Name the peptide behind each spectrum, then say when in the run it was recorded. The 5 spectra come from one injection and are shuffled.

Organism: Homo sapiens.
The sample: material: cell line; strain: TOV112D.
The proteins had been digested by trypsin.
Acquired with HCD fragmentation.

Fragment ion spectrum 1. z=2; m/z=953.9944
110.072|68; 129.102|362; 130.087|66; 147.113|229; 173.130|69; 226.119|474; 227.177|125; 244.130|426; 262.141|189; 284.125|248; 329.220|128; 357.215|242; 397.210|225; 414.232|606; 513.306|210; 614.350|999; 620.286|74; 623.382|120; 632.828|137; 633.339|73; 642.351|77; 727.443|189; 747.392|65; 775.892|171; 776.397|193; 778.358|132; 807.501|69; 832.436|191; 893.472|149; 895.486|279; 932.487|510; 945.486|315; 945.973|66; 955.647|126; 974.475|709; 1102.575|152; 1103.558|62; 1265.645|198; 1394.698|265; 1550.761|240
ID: [+43.0058]-SLIGVEYKPVSATGAEDK
Assignment confidence: high
Alternative assignments: none close
Interpreted peaks: 129.102 -> y1-H2O; 130.087 -> y1-NH3; 147.113 -> y1; 226.119 -> b2-H2O; 227.177 -> int LI; 244.130 -> b2; 262.141 -> y2; 329.220 -> a3; 357.215 -> b3; 414.232 -> b4; 513.306 -> b5; 614.350 -> a6; 620.286 -> y6; 642.351 -> b6; 747.392 -> y14++; 775.892 -> y15++; 776.397 -> y15++ 13C; 778.358 -> y8; 832.436 -> y16++; 945.486 -> parent-NH3++; 974.475 -> y10; 1102.575 -> y11; 1265.645 -> y12; 1394.698 -> y13; 1550.761 -> y15
Retention time: 154.6 min

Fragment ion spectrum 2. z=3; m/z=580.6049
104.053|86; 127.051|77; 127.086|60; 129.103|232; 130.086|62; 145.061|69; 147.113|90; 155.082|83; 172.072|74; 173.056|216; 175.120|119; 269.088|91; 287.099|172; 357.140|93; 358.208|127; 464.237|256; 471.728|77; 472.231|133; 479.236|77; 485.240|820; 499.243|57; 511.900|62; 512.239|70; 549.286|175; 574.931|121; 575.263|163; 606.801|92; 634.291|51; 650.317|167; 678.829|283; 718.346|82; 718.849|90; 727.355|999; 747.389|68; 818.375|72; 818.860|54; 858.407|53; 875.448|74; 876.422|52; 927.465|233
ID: DGNPGSDGLPGRDGSPGGK
Assignment confidence: high
Alternative assignments: none close
Interpreted peaks: 127.086 -> int PG-CO; 129.103 -> y1-H2O; 130.086 -> y1-NH3; 145.061 -> a2; 147.113 -> y1; 155.082 -> int PG; 172.072 -> int GN; 173.056 -> b2; 269.088 -> b3-H2O; 287.099 -> b3; 357.140 -> int PGSD; 358.208 -> y4; 464.237 -> y10++; 485.240 -> y6-NH3; 549.286 -> y12++; 574.931 -> parent-NH3+++; 575.263 -> parent-NH3+++ 13C; 606.801 -> y13++; 650.317 -> y14++; 678.829 -> y15++; 718.346 -> y16-H2O++; 718.849 -> y16-NH3++; 727.355 -> y16++; 927.465 -> y10
Retention time: 51.0 min

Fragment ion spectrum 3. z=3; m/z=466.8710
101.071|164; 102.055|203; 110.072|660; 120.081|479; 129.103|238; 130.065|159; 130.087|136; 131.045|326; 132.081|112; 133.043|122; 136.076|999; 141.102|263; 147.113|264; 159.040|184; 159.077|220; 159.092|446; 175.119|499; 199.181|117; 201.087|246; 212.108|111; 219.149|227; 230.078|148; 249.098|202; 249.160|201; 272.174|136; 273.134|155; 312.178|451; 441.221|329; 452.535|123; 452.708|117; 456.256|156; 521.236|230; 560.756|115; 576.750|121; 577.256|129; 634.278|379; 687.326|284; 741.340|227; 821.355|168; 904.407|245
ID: [+43.0058]-DAQHYGGWEHR
Assignment confidence: high
Alternative assignments: none close
Interpreted peaks: 101.071 -> imm. Q; 102.055 -> imm. E; 110.072 -> imm. H; 131.045 -> a1; 136.076 -> imm. Y; 159.040 -> b1; 159.092 -> imm. W; 175.119 -> y1; 212.108 -> y3-H2O++; 230.078 -> b2; 312.178 -> y2; 441.221 -> y3; 452.708 -> y7++; 521.236 -> y8++; 576.750 -> y9-NH3++; 577.256 -> y9-NH3++ 13C; 741.340 -> y6; 904.407 -> y7
Retention time: 58.8 min

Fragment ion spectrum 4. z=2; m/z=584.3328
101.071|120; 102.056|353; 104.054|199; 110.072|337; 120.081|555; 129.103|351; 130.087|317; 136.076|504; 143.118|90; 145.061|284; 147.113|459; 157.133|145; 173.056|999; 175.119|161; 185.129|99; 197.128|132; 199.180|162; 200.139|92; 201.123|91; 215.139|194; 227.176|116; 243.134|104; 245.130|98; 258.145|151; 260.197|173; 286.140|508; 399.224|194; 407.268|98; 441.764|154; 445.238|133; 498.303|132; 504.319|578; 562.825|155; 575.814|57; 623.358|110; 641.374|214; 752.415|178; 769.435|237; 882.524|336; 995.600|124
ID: [+43.0058]-ELLQHPFLK
Assignment confidence: high
Alternative assignments: none close
Interpreted peaks: 101.071 -> imm. Q; 102.056 -> imm. E; 110.072 -> imm. H; 120.081 -> imm. F; 129.103 -> y1-H2O; 130.087 -> y1-NH3; 145.061 -> a1; 147.113 -> y1; 173.056 -> b1; 199.180 -> int LL-CO; 227.176 -> int LL; 245.130 -> int PF; 258.145 -> a2; 260.197 -> y2; 286.140 -> b2; 399.224 -> b3; 407.268 -> y3; 441.764 -> y7++; 498.303 -> y8++; 504.319 -> y4; 575.814 -> parent-NH3++; 641.374 -> y5; 752.415 -> y6-NH3; 769.435 -> y6; 882.524 -> y7; 995.600 -> y8
Retention time: 179.7 min

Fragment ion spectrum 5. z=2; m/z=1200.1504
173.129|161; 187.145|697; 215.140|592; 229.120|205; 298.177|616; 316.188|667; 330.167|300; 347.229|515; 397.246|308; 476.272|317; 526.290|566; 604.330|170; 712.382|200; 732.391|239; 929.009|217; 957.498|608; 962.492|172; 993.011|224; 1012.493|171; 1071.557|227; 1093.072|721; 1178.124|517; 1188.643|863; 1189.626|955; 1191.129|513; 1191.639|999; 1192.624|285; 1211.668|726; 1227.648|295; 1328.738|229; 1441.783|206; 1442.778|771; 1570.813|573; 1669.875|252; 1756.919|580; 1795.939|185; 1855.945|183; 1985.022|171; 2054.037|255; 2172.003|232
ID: TLTVEVSVETIRNPQQQESLK
Assignment confidence: high
Alternative assignments: none close
Interpreted peaks: 187.145 -> a2; 215.140 -> b2; 229.120 -> int VE; 298.177 -> b3-H2O; 316.188 -> b3; 330.167 -> int TVE; 347.229 -> y3; 397.246 -> b4-H2O; 476.272 -> y4; 526.290 -> b5-H2O; 604.330 -> y5; 712.382 -> b7-H2O; 732.391 -> y6; 957.498 -> y8; 962.492 -> b17++; 993.011 -> y17++; 1071.557 -> y9; 1093.072 -> y19++; 1191.129 -> parent-H2O++; 1191.639 -> parent-NH3++; 1227.648 -> y10; 1328.738 -> b12; 1441.783 -> y12; 1442.778 -> b13; 1570.813 -> y13; 1669.875 -> y14; 1756.919 -> y15; 1795.939 -> b16; 1985.022 -> y17
Retention time: 155.2 min